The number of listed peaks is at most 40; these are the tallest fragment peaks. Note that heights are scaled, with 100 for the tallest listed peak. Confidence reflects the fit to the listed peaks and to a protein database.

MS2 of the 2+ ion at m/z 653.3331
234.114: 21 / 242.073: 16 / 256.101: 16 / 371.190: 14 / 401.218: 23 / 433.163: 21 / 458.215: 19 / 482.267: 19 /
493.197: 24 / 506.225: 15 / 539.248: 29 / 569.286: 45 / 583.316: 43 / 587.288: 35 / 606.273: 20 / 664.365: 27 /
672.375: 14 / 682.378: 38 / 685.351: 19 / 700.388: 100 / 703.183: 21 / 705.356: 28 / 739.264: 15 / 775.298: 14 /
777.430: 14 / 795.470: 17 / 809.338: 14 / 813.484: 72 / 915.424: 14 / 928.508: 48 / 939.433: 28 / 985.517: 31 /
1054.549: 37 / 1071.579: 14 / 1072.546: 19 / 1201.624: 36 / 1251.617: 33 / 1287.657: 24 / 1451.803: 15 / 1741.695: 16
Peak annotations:
m/z 234.114: y2+
m/z 482.267: b5-H2O+
m/z 493.197: y5+
m/z 583.316: b6-H2O+
m/z 606.273: y6+
m/z 682.378: b7-H2O+
m/z 700.388: b7+
m/z 705.356: y7+
m/z 795.470: b8-H2O+
m/z 813.484: b8+
m/z 928.508: b9+
m/z 985.517: b10+
m/z 1054.549: b11-H2O+
m/z 1072.546: b11+
Proposed sequence: LPTTSTVIDGSQS 0.99
Theoretical neutral mass: 1304.6460 Da | Share of listed intensity explained: 48% | Backbone bonds with an ion: 6 of 12 | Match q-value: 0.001

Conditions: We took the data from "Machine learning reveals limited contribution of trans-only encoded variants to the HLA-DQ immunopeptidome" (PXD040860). Sample species: Homo sapiens. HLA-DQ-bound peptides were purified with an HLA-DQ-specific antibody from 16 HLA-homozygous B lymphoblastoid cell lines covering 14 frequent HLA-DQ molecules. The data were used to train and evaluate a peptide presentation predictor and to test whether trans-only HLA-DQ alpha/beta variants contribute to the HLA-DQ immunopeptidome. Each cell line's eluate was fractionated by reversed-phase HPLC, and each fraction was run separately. Experimental condition: run type: fraction series; strain: IHW09060; material: HLA-homozygous B lymphoblastoid cells; medium: RPMI with 15% fetal bovine serum and sodium pyruvate; extract: HLA-DQ-bound peptides (SPVL3 antibody affinity eluate); fraction: RP-HPLC fraction 18. Data were acquired on peptides that had not been treated with a protease. Instrument = TripleTOF 5600.